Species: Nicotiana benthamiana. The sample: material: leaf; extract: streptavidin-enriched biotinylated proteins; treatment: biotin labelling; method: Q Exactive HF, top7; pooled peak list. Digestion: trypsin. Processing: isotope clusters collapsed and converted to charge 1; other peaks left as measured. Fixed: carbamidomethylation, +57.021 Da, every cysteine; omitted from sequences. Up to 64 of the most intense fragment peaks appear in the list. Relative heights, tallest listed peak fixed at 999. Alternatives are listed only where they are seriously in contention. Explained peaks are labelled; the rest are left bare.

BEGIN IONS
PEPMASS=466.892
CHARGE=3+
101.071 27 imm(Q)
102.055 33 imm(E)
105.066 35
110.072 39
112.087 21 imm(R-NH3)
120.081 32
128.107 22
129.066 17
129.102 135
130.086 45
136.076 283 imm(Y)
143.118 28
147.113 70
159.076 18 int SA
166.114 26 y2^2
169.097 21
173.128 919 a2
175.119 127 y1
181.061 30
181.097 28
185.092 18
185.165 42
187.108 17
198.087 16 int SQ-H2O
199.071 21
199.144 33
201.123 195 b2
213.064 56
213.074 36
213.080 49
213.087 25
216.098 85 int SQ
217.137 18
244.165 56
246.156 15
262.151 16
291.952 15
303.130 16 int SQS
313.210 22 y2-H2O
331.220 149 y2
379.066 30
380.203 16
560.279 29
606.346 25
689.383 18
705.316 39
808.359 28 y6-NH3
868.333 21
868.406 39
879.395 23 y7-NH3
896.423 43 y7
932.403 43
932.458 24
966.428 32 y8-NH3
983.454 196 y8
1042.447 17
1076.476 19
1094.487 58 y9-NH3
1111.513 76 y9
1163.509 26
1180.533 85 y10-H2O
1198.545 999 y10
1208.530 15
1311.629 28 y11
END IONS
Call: SLSQSASYEDRR
Reliability: almost certain
Modifications: none | Elemental formula: C56H91N19O23 | Theoretical neutral mass: 1397.6535 Da | Explained intensity: 73% | Order not shown by the fragments: A6-D10